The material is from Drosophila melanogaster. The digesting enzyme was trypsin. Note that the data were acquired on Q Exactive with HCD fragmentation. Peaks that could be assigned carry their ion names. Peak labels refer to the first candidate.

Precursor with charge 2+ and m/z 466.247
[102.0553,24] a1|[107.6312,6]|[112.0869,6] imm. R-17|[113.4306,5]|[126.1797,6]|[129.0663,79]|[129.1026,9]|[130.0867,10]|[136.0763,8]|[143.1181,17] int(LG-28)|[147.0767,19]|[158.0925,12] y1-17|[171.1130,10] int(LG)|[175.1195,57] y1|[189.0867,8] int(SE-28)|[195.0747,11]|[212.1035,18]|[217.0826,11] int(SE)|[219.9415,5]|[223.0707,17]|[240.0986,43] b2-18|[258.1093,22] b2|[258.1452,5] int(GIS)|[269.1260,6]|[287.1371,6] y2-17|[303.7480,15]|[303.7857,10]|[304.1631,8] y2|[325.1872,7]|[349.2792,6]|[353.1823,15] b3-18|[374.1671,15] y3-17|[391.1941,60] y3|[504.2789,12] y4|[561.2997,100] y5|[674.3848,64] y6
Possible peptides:
* EQLGISER (confidence 0.99)
Chemical formula: C38H66N12O15
Calculated monoisotopic mass: 930.4771 Da
Bonds covered: 6 of 7
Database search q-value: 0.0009
Observed mass: 930.479 Da
Order taken from the database: E1-Q2